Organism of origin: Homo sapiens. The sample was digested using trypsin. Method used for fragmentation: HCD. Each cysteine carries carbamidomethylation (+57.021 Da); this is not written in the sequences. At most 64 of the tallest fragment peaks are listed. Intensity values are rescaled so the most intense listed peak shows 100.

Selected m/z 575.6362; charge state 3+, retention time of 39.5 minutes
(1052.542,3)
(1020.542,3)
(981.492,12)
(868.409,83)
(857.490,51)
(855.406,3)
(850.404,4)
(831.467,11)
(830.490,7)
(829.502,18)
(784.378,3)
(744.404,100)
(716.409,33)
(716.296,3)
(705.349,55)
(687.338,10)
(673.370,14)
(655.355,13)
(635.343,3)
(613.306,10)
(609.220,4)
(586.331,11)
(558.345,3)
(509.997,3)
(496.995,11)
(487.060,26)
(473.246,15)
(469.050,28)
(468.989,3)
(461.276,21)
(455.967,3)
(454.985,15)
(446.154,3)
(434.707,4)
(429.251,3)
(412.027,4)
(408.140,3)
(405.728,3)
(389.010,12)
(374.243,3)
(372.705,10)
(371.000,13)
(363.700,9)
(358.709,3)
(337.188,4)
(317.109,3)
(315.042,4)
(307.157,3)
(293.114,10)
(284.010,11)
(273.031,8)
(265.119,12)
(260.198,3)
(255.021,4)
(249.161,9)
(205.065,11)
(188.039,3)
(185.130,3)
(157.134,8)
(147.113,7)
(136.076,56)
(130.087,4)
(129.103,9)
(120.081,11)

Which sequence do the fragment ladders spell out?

For precursor m/z 575.6362 and charge 3+: neutral mass 1723.887 Da.

y series (read from the C-terminus; start 19.018, water plus a proton):
y1 147.113: +128.095 = K
y2 260.198: +113.085 = L/I
y3 374.243: +114.045 = N
y4 461.276: +87.033 = S
y6 705.349: +244.073 = a gap that could be D + E, or M(+15.99) + P
y7 868.409: +163.060 = Y
y8 981.492: +113.083 = L/I
y9 1052.542: +71.050 = A
Taking the last y ion from MH+ leaves 672.35 = an open gap

Series: b; read from: N-terminus; start: a proton (1.007):
b? 473.246: +472.239 = an open gap
b? 586.331: +113.085 = L/I
b? 673.370: +87.039 = S
b? 744.404: +71.034 = A
b? 857.490: +113.086 = L/I
b? 1020.542: +163.052 = Y

The steps fix {472.239}LSALY{244.073}SNLK, where a mass stands for residues that they leave open. Read L as L or I.

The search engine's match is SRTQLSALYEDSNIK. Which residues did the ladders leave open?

472.239 = SRTQ (calculated 472.239)
244.073 = ED (calculated 244.070)
The peptide's calculated mass is 1723.874 Da.

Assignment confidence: 99%
Annotated peaks: 129.10 (y1-H2O); 130.09 (y1-NH3); 136.08 (immonium Y); 147.11 (y1); 157.13 (internal AL-CO); 185.13 (internal AL); 260.20 (y2); 265.12 (internal YE-CO); 293.11 (internal YE); 317.11 (internal DSN); 337.19 (b6^2); 363.70 (b7-H2O^2); 372.71 (b7^2); 374.24 (y3); 408.14 (internal YED); 429.25 (b8^2); 434.71 (y7^2); 446.15 (internal EDSN); 461.28 (y4); 473.25 (b4); 586.33 (b5); 655.36 (b6-H2O); 673.37 (b6); 687.34 (y6-H2O); 705.35 (y6); 716.41 (a7); 744.40 (b7); 850.40 (y7-H2O); 857.49 (b8); 868.41 (y7); 981.49 (y8); 1020.54 (b9); 1052.54 (y9)